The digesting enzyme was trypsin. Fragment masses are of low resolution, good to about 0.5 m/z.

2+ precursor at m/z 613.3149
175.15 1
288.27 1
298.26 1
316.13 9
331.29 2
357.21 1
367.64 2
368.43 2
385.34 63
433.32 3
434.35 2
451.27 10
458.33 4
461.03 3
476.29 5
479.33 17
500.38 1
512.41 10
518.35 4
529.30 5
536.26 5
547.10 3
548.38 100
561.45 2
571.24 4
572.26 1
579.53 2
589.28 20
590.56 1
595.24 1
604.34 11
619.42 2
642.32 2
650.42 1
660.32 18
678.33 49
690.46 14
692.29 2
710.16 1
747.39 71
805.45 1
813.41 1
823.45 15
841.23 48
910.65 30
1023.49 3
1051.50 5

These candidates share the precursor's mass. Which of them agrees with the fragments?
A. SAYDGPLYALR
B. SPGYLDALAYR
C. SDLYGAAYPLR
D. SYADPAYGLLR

Choice C, SDLYGAAYPLR.

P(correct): 99%
Fragment assignments: 316.13 = b3; 385.34 = y3; 451.27 = a4; 479.33 = b4; 512.41 = y9++; 518.35 = b5-H2O; 536.26 = b5; 548.38 = y4; 589.28 = b6-H2O; 604.34 = precursor-H2O++; 619.42 = y5; 660.32 = b7-H2O; 678.33 = b7; 690.46 = y6; 747.39 = y7; 823.45 = b8-H2O; 841.23 = b8; 910.65 = y8; 1051.50 = b10